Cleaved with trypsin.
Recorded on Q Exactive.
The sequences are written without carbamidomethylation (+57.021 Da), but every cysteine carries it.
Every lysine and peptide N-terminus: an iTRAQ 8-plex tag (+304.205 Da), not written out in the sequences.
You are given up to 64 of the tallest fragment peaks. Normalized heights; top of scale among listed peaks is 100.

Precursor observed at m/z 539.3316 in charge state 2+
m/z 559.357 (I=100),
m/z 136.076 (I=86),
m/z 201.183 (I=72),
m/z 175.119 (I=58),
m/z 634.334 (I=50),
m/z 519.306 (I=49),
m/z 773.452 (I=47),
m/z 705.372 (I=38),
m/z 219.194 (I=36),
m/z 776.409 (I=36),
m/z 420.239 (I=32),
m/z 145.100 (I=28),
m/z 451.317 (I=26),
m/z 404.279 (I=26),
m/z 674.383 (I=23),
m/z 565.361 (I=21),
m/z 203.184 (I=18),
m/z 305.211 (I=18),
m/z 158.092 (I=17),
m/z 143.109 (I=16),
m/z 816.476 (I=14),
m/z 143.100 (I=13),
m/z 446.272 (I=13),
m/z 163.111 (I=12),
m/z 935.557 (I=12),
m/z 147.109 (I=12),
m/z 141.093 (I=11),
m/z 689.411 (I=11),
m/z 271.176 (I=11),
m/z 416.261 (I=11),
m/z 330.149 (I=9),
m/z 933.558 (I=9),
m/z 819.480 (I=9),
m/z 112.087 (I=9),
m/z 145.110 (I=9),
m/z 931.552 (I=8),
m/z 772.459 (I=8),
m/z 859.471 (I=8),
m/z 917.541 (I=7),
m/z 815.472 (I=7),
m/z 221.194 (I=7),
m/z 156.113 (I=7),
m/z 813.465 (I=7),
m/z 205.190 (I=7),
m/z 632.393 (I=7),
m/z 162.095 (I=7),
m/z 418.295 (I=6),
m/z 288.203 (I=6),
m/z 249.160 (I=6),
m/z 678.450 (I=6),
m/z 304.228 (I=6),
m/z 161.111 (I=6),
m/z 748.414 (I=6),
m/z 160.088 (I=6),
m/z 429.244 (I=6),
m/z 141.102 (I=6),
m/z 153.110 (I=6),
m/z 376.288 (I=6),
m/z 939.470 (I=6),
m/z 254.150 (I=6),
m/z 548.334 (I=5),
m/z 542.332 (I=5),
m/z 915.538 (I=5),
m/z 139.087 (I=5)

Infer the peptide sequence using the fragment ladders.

Precursor record: m/z 539.3316 | charge 2+ | neutral mass 1076.649 Da.

Take water plus a proton (19.018) as the start and read the y series from the C-terminus:
y1 175.119: +156.101 = R
y2 288.203: +113.084 = L/I
y4 446.272: +158.069 = a gap that could be A + S, or G + T
y5 559.357: +113.085 = L/I
y6 674.383: +115.026 = D
Intact peptide (MH+) less the final y ion: 403.27 = V with the terminal +304.21

Stepping through the b ions from the N-terminus, beginning from a proton (1.007):
b1 404.279: +403.272 = V with the terminal +304.21
b2 519.306: +115.027 = D
b3 632.393: +113.087 = L/I
b4 689.411: +57.018 = G
Subtracting water and the last b ion from MH+: 370.23 = a stretch that the mass alone does not identify

Given the precursor mass, the b ion at 689.411 and the y ion at 288.203 break bonds that are 101.05 apart: T

Matched to VDLGTLR, 1076.650 Da calc. Note that the steps do not separate L from I.

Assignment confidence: secure
Fragment assignments: {"559.357": "y5", "175.119": "y1", "519.306": "b2", "404.279": "b1", "674.383": "y6", "305.211": "intact tag", "158.092": "y1-17", "446.272": "y4", "689.411": "b4", "271.176": "y2-17", "112.087": "imm(R-17)", "632.393": "b3", "288.203": "y2", "429.244": "y4-17", "376.288": "a1", "542.332": "y5-17"}